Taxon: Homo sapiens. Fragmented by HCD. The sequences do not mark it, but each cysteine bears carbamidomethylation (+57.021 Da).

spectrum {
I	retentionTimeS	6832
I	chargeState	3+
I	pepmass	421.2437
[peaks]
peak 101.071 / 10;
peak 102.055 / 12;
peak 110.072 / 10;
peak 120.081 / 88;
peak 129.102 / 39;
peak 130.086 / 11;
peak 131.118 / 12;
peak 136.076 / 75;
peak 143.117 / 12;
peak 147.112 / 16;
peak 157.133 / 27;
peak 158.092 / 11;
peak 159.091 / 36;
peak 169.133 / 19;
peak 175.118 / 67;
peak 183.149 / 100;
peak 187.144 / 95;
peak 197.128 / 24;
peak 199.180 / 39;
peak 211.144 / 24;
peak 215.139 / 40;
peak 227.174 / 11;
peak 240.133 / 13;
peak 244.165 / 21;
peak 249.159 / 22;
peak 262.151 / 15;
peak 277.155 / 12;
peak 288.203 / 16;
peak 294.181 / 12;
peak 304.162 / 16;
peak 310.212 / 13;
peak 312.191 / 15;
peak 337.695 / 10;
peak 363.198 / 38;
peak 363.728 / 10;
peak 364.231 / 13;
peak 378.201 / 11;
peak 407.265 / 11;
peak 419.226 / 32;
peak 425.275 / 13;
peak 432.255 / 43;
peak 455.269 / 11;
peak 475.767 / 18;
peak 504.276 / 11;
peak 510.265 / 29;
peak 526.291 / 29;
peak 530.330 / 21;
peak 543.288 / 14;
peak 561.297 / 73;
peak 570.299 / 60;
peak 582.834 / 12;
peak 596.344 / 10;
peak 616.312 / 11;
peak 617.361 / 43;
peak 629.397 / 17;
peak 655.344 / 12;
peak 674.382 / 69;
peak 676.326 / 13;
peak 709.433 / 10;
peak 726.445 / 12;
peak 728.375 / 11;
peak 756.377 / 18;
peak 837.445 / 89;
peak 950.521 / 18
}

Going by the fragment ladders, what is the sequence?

The uncharged mass of the precursor at m/z 421.2437 (3+) is 1260.709 Da.

y series read C-terminus first; origin at water plus a proton (19.018):
y1 175.118: +156.100 = R
y2 304.162: +129.044 = E
y3 432.255: +128.093 = K
y4 561.297: +129.042 = E
y5 674.382: +113.085 = L/I
y6 837.445: +163.063 = Y
y7 950.521: +113.076 = L/I
From the final y ion to the full peptide (MH+): 311.20 = a stretch that the mass alone does not identify

b series, read from the N-terminus, beginning at a proton (1.007):
b2 211.144: +210.137 = tentatively L/I + P, order unknown
b3 312.191: +101.047 = T
b4 425.275: +113.084 = L/I

Partial sequence: <gap 210.137>TLYLEKER. L stands for leucine or isoleucine, which have the same mass.

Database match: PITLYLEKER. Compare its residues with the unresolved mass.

PI accounts for the 210.137 gap (calc. 210.137).
Calculated mass 1260.708 Da; observed 1260.709 Da.

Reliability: very high
Fragment assignments:
ion	m/z
y(1) +R	175.12
y(2) +E	304.16
y(3) +K	432.26
y(4) +E	561.30
y(5) +L	674.38
y(5)(2+)	337.70
y(6) +Y	837.45
y(6)(2+)	419.23
y(7) +L	950.52
y(7)(2+)	475.77
y(8)(2+) +T	526.29
y(9)(2+) +I	582.83
b(2) +PI	211.14
b(3) +T	312.19
b(4) +L	425.28
y(1)-NH3	158.09
y(4)-H2O	543.29
b(3)-H2O	294.18
b(4)-H2O	407.27
a(2)	183.15
internal IT-CO	187.14
internal IT-H2O	197.13
internal IT	215.14
internal LY-CO	249.16
internal LY	277.16
internal TLY	378.20
immonium E	102.06
immonium Y	136.08